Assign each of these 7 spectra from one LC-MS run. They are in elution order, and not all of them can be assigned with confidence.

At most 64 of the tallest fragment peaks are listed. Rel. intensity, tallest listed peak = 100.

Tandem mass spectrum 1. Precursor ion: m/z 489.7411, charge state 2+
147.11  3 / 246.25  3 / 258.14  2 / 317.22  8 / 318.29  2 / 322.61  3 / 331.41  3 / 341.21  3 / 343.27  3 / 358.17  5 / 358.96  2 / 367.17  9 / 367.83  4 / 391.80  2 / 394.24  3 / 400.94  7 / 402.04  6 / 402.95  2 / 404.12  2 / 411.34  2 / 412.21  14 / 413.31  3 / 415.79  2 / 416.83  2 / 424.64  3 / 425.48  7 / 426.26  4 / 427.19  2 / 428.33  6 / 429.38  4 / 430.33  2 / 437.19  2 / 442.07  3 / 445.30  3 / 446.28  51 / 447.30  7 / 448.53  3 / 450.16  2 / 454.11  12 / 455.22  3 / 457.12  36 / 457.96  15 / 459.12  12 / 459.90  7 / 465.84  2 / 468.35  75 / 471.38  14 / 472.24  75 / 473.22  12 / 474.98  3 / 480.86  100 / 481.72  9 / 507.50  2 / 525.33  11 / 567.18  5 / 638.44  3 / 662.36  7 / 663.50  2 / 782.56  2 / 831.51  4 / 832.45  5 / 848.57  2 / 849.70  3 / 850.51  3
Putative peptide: (carb)-SDAHIAGHK
Confidence: 80%
Precursor neutral mass: 977.468 Da
Interpreted peaks:
147.11  3 y1 / 246.25  3 n/a / 258.14  2 n/a / 317.22  8 b3 / 318.29  2 n/a / 322.61  3 n/a / 331.41  3 n/a / 341.21  3 y3 / 343.27  3 n/a / 358.17  5 n/a / 358.96  2 n/a / 367.17  9 y7++ / 367.83  4 n/a / 391.80  2 n/a / 394.24  3 y4-H2O / 400.94  7 n/a / 402.04  6 n/a / 402.95  2 n/a / 404.12  2 n/a / 411.34  2 n/a / 412.21  14 y4 / 413.31  3 y4 13C / 415.79  2 n/a / 416.83  2 n/a / 424.64  3 n/a / 425.48  7 n/a / 426.26  4 n/a / 427.19  2 n/a / 428.33  6 n/a / 429.38  4 n/a / 430.33  2 n/a / 437.19  2 n/a / 442.07  3 n/a / 445.30  3 n/a / 446.28  51 n/a / 447.30  7 n/a / 448.53  3 n/a / 450.16  2 n/a / 454.11  12 b4 / 455.22  3 b4 13C / 457.12  36 n/a / 457.96  15 n/a / 459.12  12 n/a / 459.90  7 n/a / 465.84  2 n/a / 468.35  75 n/a / 471.38  14 n/a / 472.24  75 n/a / 473.22  12 n/a / 474.98  3 n/a / 480.86  100 p-H2O++ / 481.72  9 n/a / 507.50  2 n/a / 525.33  11 y5 / 567.18  5 b5 / 638.44  3 n/a / 662.36  7 y6 / 663.50  2 y6 13C / 782.56  2 n/a / 831.51  4 n/a / 832.45  5 b8 / 848.57  2 n/a / 849.70  3 n/a / 850.51  3 n/a

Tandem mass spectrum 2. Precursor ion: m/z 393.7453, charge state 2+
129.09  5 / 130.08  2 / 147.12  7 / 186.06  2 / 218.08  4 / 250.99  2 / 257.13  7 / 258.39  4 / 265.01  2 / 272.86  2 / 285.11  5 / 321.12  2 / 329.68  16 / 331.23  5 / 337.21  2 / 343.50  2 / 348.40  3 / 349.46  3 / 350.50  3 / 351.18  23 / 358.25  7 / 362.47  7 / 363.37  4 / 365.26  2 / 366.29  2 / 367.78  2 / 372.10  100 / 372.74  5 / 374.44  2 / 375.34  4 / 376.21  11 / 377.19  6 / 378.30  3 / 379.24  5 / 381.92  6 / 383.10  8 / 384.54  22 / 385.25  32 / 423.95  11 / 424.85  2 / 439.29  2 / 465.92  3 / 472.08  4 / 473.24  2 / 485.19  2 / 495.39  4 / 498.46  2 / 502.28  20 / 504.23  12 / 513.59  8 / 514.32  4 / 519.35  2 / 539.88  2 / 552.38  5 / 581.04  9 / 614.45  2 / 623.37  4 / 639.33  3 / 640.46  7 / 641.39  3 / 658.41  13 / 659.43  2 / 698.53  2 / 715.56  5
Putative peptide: AGGVK(carb)IAK
Confidence: 90%
Protein's organism: Bacillus subtilis; Precursor neutral mass: 785.476 Da
Interpreted peaks:
129.09  5 n/a / 130.08  2 n/a / 147.12  7 y1 / 186.06  2 b3 / 218.08  4 y2 / 250.99  2 n/a / 257.13  7 n/a / 258.39  4 n/a / 265.01  2 n/a / 272.86  2 n/a / 285.11  5 b4 / 321.12  2 n/a / 329.68  16 y6++ / 331.23  5 y3 / 337.21  2 n/a / 343.50  2 n/a / 348.40  3 n/a / 349.46  3 n/a / 350.50  3 n/a / 351.18  23 n/a / 358.25  7 n/a / 362.47  7 n/a / 363.37  4 n/a / 365.26  2 n/a / 366.29  2 n/a / 367.78  2 n/a / 372.10  100 n/a / 372.74  5 n/a / 374.44  2 n/a / 375.34  4 n/a / 376.21  11 n/a / 377.19  6 n/a / 378.30  3 n/a / 379.24  5 n/a / 381.92  6 n/a / 383.10  8 n/a / 384.54  22 p-H2O++ / 385.25  32 n/a / 423.95  11 n/a / 424.85  2 n/a / 439.29  2 b5-NH3 / 465.92  3 n/a / 472.08  4 n/a / 473.24  2 n/a / 485.19  2 n/a / 495.39  4 n/a / 498.46  2 n/a / 502.28  20 y4 / 504.23  12 n/a / 513.59  8 n/a / 514.32  4 n/a / 519.35  2 n/a / 539.88  2 n/a / 552.38  5 b6-NH3 / 581.04  9 n/a / 614.45  2 n/a / 623.37  4 b7-NH3 / 639.33  3 n/a / 640.46  7 n/a / 641.39  3 n/a / 658.41  13 y6 / 659.43  2 y6 13C / 698.53  2 n/a / 715.56  5 y7

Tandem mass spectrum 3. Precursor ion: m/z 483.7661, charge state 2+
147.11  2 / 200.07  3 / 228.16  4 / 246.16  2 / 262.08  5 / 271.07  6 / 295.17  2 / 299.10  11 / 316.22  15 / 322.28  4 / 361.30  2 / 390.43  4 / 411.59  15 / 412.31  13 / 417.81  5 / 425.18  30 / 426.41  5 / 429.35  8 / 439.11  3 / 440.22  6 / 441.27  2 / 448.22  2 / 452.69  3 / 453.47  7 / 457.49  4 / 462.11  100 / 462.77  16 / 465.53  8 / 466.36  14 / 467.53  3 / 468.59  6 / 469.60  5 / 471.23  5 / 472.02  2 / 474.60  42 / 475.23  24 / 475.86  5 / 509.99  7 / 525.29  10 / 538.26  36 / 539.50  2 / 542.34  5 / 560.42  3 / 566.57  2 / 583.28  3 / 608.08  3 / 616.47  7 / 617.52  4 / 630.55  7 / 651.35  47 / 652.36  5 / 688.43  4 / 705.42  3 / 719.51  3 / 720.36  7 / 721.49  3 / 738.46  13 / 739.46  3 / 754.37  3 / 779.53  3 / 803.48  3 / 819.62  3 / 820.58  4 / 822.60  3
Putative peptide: SGK(carb)ILYDK
Confidence: 65%
Not ruled out: (carb)-SGKILYDK (confidence 20%)
The fragments leave the site open.
Protein's organism: Bacillus subtilis; Precursor neutral mass: 965.518 Da
Interpreted peaks for the leading candidate:
147.11  2 y1 / 200.07  3 n/a / 228.16  4 n/a / 246.16  2 n/a / 262.08  5 y2 / 271.07  6 n/a / 295.17  2 n/a / 299.10  11 b3-NH3 / 316.22  15 b3 / 322.28  4 n/a / 361.30  2 n/a / 390.43  4 n/a / 411.59  15 y6++ / 412.31  13 n/a / 417.81  5 n/a / 425.18  30 y3 / 426.41  5 n/a / 429.35  8 b4 / 439.11  3 n/a / 440.22  6 n/a / 441.27  2 n/a / 448.22  2 n/a / 452.69  3 n/a / 453.47  7 n/a / 457.49  4 n/a / 462.11  100 n/a / 462.77  16 n/a / 465.53  8 n/a / 466.36  14 n/a / 467.53  3 n/a / 468.59  6 n/a / 469.60  5 n/a / 471.23  5 n/a / 472.02  2 n/a / 474.60  42 p-H2O++ / 475.23  24 n/a / 475.86  5 n/a / 509.99  7 n/a / 525.29  10 b5-NH3 / 538.26  36 y4 / 539.50  2 n/a / 542.34  5 b5 / 560.42  3 n/a / 566.57  2 n/a / 583.28  3 n/a / 608.08  3 n/a / 616.47  7 n/a / 617.52  4 n/a / 630.55  7 n/a / 651.35  47 y5 / 652.36  5 y5 13C / 688.43  4 b6-NH3 / 705.42  3 b6 / 719.51  3 n/a / 720.36  7 n/a / 721.49  3 n/a / 738.46  13 n/a / 739.46  3 n/a / 754.37  3 n/a / 779.53  3 n/a / 803.48  3 b7-NH3 / 819.62  3 n/a / 820.58  4 n/a / 822.60  3 n/a

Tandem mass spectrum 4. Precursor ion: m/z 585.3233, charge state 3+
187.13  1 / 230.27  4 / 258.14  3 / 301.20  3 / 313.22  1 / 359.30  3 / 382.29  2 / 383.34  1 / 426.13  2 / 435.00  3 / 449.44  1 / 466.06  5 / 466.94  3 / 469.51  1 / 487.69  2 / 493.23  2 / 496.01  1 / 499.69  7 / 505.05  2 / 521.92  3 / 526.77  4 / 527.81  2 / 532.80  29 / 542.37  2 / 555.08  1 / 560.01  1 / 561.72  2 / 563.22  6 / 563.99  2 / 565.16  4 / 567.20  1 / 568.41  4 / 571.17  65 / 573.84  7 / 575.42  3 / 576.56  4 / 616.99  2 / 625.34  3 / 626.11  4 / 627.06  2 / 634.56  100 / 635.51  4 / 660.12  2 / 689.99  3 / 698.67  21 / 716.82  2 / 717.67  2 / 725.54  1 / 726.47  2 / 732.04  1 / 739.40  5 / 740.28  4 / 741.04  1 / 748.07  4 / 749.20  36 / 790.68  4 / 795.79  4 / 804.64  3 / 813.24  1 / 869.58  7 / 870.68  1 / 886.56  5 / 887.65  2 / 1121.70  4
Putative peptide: (carb)-DVTKPQRPSLNQSIK
Confidence: 80%
Precursor neutral mass: 1752.948 Da
Interpreted peaks:
187.13  1 n/a / 230.27  4 n/a / 258.14  3 b2 / 301.20  3 n/a / 313.22  1 n/a / 359.30  3 b3 / 382.29  2 n/a / 383.34  1 n/a / 426.13  2 n/a / 435.00  3 n/a / 449.44  1 n/a / 466.06  5 n/a / 466.94  3 n/a / 469.51  1 n/a / 487.69  2 n/a / 493.23  2 n/a / 496.01  1 n/a / 499.69  7 n/a / 505.05  2 n/a / 521.92  3 y9++ / 526.77  4 n/a / 527.81  2 n/a / 532.80  29 y14+++ / 542.37  2 n/a / 555.08  1 n/a / 560.01  1 n/a / 561.72  2 n/a / 563.22  6 n/a / 563.99  2 n/a / 565.16  4 n/a / 567.20  1 n/a / 568.41  4 n/a / 571.17  65 y5-H2O / 573.84  7 n/a / 575.42  3 n/a / 576.56  4 n/a / 616.99  2 n/a / 625.34  3 n/a / 626.11  4 n/a / 627.06  2 n/a / 634.56  100 y11++ / 635.51  4 n/a / 660.12  2 n/a / 689.99  3 n/a / 698.67  21 y12++ / 716.82  2 n/a / 717.67  2 n/a / 725.54  1 n/a / 726.47  2 n/a / 732.04  1 n/a / 739.40  5 n/a / 740.28  4 n/a / 741.04  1 n/a / 748.07  4 b13++ / 749.20  36 y13++ / 790.68  4 n/a / 795.79  4 n/a / 804.64  3 b14++ / 813.24  1 n/a / 869.58  7 n/a / 870.68  1 n/a / 886.56  5 y8 / 887.65  2 y8 13C / 1121.70  4 n/a

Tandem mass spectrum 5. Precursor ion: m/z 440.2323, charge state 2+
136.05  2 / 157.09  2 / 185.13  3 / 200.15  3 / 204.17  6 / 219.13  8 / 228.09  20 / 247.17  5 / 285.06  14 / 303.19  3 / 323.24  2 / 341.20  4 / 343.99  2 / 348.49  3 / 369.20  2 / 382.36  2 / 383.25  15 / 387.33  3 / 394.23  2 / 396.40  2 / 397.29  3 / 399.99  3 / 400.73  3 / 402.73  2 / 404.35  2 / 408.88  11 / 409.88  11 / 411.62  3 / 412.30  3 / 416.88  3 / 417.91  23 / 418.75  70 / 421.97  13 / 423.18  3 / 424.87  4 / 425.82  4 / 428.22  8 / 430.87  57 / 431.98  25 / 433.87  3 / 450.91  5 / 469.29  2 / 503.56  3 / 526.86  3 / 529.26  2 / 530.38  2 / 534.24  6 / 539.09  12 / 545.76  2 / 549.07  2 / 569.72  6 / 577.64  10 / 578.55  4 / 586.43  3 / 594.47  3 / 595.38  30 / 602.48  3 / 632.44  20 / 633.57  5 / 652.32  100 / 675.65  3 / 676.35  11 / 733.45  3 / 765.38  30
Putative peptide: (carb)-ALGYEVGK
Confidence: 85%
Protein's organism: Bacillus subtilis; Precursor neutral mass: 878.450 Da
Interpreted peaks:
136.05  2 immonium Y / 157.09  2 n/a / 185.13  3 n/a / 200.15  3 a2 / 204.17  6 y2 / 219.13  8 n/a / 228.09  20 b2 / 247.17  5 n/a / 285.06  14 b3 / 303.19  3 y3 / 323.24  2 n/a / 341.20  4 n/a / 343.99  2 n/a / 348.49  3 n/a / 369.20  2 n/a / 382.36  2 n/a / 383.25  15 y7++ / 387.33  3 n/a / 394.23  2 n/a / 396.40  2 n/a / 397.29  3 n/a / 399.99  3 n/a / 400.73  3 n/a / 402.73  2 n/a / 404.35  2 n/a / 408.88  11 n/a / 409.88  11 n/a / 411.62  3 n/a / 412.30  3 n/a / 416.88  3 n/a / 417.91  23 n/a / 418.75  70 n/a / 421.97  13 n/a / 423.18  3 n/a / 424.87  4 n/a / 425.82  4 n/a / 428.22  8 n/a / 430.87  57 p-H2O++ / 431.98  25 n/a / 433.87  3 n/a / 450.91  5 n/a / 469.29  2 n/a / 503.56  3 n/a / 526.86  3 n/a / 529.26  2 n/a / 530.38  2 n/a / 534.24  6 n/a / 539.09  12 n/a / 545.76  2 n/a / 549.07  2 n/a / 569.72  6 n/a / 577.64  10 n/a / 578.55  4 n/a / 586.43  3 n/a / 594.47  3 n/a / 595.38  30 y5 / 602.48  3 n/a / 632.44  20 n/a / 633.57  5 n/a / 652.32  100 y6 / 675.65  3 n/a / 676.35  11 b6 / 733.45  3 b7 / 765.38  30 y7

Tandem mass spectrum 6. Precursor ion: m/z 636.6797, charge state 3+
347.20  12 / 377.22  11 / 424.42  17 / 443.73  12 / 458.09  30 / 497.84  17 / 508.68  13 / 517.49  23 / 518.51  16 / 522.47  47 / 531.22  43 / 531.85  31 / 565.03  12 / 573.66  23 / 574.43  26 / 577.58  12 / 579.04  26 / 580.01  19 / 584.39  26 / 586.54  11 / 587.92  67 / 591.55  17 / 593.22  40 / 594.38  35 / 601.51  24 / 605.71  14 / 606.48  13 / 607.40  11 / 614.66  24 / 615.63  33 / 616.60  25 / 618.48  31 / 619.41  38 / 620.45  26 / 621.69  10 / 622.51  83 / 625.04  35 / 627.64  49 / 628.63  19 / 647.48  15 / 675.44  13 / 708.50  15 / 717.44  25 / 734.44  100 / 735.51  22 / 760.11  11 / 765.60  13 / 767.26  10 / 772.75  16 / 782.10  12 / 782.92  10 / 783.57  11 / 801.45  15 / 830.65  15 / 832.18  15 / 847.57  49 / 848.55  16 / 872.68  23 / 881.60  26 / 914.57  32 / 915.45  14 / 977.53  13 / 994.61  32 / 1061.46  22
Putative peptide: SNRGIGESLFISEK(carb)TVK
Confidence: 90%
Protein's organism: Bacillus subtilis; Precursor neutral mass: 1907.017 Da
Interpreted peaks:
347.20  12 y3 / 377.22  11 n/a / 424.42  17 y7++ / 443.73  12 n/a / 458.09  30 b9++ / 497.84  17 y8++ / 508.68  13 n/a / 517.49  23 n/a / 518.51  16 n/a / 522.47  47 b10-H2O++ / 531.22  43 b10++ / 531.85  31 n/a / 565.03  12 n/a / 573.66  23 n/a / 574.43  26 n/a / 577.58  12 n/a / 579.04  26 n/a / 580.01  19 n/a / 584.39  26 n/a / 586.54  11 n/a / 587.92  67 b11++ / 591.55  17 n/a / 593.22  40 n/a / 594.38  35 n/a / 601.51  24 n/a / 605.71  14 n/a / 606.48  13 n/a / 607.40  11 n/a / 614.66  24 n/a / 615.63  33 n/a / 616.60  25 n/a / 618.48  31 n/a / 619.41  38 n/a / 620.45  26 n/a / 621.69  10 n/a / 622.51  83 b12-H2O++ / 625.04  35 n/a / 627.64  49 n/a / 628.63  19 n/a / 647.48  15 y5 / 675.44  13 n/a / 708.50  15 n/a / 717.44  25 y6-NH3 / 734.44  100 y6 / 735.51  22 y6 13C / 760.11  11 n/a / 765.60  13 n/a / 767.26  10 n/a / 772.75  16 n/a / 782.10  12 n/a / 782.92  10 n/a / 783.57  11 n/a / 801.45  15 b8 / 830.65  15 n/a / 832.18  15 b15++ / 847.57  49 y7 / 848.55  16 y7 13C / 872.68  23 n/a / 881.60  26 b16++ / 914.57  32 b9 / 915.45  14 b9 13C / 977.53  13 n/a / 994.61  32 y8 / 1061.46  22 b10

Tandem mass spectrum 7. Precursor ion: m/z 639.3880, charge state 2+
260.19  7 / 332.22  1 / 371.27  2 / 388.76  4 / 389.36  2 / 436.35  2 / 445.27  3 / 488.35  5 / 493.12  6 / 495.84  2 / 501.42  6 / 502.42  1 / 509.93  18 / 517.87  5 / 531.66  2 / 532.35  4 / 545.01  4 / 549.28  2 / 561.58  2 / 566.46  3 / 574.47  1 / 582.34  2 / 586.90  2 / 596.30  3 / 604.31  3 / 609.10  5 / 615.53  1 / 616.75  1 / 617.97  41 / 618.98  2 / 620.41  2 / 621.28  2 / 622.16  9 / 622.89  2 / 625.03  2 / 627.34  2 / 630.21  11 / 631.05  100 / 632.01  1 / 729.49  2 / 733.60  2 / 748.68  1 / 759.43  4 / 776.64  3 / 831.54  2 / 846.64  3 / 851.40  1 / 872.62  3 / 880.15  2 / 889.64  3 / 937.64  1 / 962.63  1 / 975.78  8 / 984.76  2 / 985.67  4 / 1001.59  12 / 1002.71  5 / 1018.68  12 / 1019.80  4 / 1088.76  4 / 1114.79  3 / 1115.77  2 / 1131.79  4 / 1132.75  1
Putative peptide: (carb)-RVHINILEIK
Confidence: 80%
Precursor neutral mass: 1276.761 Da
Interpreted peaks:
260.19  7 y2 / 332.22  1 n/a / 371.27  2 y3-H2O / 388.76  4 n/a / 389.36  2 y3 / 436.35  2 b3 / 445.27  3 n/a / 488.35  5 n/a / 493.12  6 n/a / 495.84  2 n/a / 501.42  6 n/a / 502.42  1 n/a / 509.93  18 b8++ / 517.87  5 n/a / 531.66  2 n/a / 532.35  4 b4-NH3 / 545.01  4 n/a / 549.28  2 n/a / 561.58  2 n/a / 566.46  3 n/a / 574.47  1 n/a / 582.34  2 n/a / 586.90  2 n/a / 596.30  3 n/a / 604.31  3 n/a / 609.10  5 n/a / 615.53  1 n/a / 616.75  1 n/a / 617.97  41 n/a / 618.98  2 n/a / 620.41  2 n/a / 621.28  2 n/a / 622.16  9 n/a / 622.89  2 n/a / 625.03  2 n/a / 627.34  2 n/a / 630.21  11 p-H2O++ / 631.05  100 n/a / 632.01  1 n/a / 729.49  2 y6 / 733.60  2 n/a / 748.68  1 n/a / 759.43  4 b6-NH3 / 776.64  3 b6 / 831.54  2 n/a / 846.64  3 n/a / 851.40  1 n/a / 872.62  3 b7-NH3 / 880.15  2 n/a / 889.64  3 b7 / 937.64  1 n/a / 962.63  1 n/a / 975.78  8 n/a / 984.76  2 n/a / 985.67  4 n/a / 1001.59  12 b8-NH3 / 1002.71  5 b8-NH3 13C / 1018.68  12 b8 / 1019.80  4 b8 13C / 1088.76  4 n/a / 1114.79  3 b9-NH3 / 1115.77  2 b9-NH3 13C / 1131.79  4 b9 / 1132.75  1 b9 13C

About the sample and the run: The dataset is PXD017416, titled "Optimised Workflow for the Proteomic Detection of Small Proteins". Organism of origin: Bacillus subtilis subsp. subtilis str. 168. Sample conditions: strain: 168 trp+; material: cells; extract: Lys-C digest; method: LTQ Orbitrap Elite, CID. MS2 fragmentation method: CID. Fragment m/z values are accurate only to about 0.5.